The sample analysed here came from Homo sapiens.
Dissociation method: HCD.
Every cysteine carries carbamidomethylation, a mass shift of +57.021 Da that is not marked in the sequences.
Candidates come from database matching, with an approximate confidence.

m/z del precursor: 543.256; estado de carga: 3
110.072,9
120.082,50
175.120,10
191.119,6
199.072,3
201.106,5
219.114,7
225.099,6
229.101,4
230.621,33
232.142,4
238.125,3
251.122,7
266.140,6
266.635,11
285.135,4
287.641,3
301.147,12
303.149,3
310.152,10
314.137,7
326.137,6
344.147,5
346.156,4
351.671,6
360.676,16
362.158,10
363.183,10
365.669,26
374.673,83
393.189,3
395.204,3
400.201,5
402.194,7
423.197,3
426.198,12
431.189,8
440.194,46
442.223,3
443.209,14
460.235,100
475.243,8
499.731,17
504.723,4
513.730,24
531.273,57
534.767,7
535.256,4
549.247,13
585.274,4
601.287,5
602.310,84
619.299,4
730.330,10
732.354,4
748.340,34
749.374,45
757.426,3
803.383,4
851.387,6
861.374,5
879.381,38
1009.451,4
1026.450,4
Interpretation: HSHLGSEMFAAPMGR
Probability: 99%
Competing matches: none in contention
Modifications: none; Formula: C69H106N22O20S2; Backbone bonds with an ion: 13 of 14; From protein: Sphingosine kinase 1 (SPHK1, Q9NYA1); Protein positions: 265-279; Taxon: Homo sapiens
Ions assigned:
175.120,y1
232.142,y2
363.183,y3
460.235,y4
230.621,y4^2+
531.273,y5
266.140,y5^2+
602.310,y6
749.374,y7
225.099,b2
362.158,b3
475.243,b4
238.125,b4^2+
266.635,b5^2+
619.299,b6
310.152,b6^2+
748.340,b7
374.673,b7^2+
879.381,b8
440.194,b8^2+
1026.450,b9
513.730,b9^2+
549.247,b10^2+
346.156,y3-NH3
442.223,y4-H2O
443.209,y4-NH3
732.354,y7-NH3
344.147,b3-H2O
601.287,b6-H2O
301.147,b6-H2O^2+
730.330,b7-H2O
365.669,b7-H2O^2+
861.374,b8-H2O
431.189,b8-H2O^2+
504.723,b9-H2O^2+
851.387,a8
191.119,int FA-CO
201.106,int PM-CO
219.114,int FA
229.101,int PM
395.204,int SHLG
110.072,immonium H
120.082,immonium F